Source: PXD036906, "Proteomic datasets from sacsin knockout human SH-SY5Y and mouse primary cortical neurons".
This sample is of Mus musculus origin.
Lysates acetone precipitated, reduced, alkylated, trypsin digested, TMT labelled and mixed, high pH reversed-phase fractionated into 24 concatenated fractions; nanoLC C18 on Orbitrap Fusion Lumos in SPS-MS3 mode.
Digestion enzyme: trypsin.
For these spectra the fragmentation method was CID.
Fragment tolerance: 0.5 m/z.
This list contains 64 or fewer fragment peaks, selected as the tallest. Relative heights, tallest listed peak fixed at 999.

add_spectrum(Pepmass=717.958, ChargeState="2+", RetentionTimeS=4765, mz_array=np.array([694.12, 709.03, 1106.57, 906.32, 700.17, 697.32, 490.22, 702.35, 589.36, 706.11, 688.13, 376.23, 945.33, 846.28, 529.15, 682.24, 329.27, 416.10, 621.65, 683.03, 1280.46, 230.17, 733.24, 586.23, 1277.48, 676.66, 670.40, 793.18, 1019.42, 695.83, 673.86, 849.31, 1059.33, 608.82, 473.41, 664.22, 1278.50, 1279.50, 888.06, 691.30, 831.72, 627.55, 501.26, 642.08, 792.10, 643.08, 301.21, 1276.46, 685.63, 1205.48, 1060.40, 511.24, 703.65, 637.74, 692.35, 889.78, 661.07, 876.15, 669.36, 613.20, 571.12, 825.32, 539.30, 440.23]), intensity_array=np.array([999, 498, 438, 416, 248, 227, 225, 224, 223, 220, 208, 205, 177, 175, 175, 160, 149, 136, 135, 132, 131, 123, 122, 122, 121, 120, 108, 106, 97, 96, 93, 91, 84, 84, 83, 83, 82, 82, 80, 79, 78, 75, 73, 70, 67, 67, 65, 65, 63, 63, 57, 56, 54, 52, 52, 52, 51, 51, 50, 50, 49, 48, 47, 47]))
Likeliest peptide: [TMT6plex]-VSIGFLVNK[TMT6plex] (99%)
Modifications: a TMT 6/10/11-plex tag on the N-terminus and a TMT 6/10/11-plex tag on K9
Elemental formula: C62[13C]8H117N13[15N]2O16
Intensity explained: 44%
Bond coverage: 8 of 8
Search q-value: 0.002
Protein: Inositol monophosphatase 1 (Impa1, O55023)
Protein positions: 107-115
Species: Mus musculus
Observed mass: 1433.901 Da
Specificity: one end was not made by the enzyme
Identified fragments: 376.23 [y1] | 490.22 [y2] | 589.36 [y3] | 702.35 [y4] | 849.31 [y5] | 906.32 [y6] | 1019.42 [y7] | 1106.57 [y8] | 329.27 [b1] | 416.10 [b2] | 529.15 [b3] | 586.23 [b4] | 733.24 [b5] | 846.28 [b6] | 945.33 [b7] | 1059.33 [b8] | 571.12 [y3-H2O] | 511.24 [b3-H2O] | 301.21 [a1] | 501.26 [a3] | 709.03 [parent-H2O 2+] | 1060.40 [b8 iso1]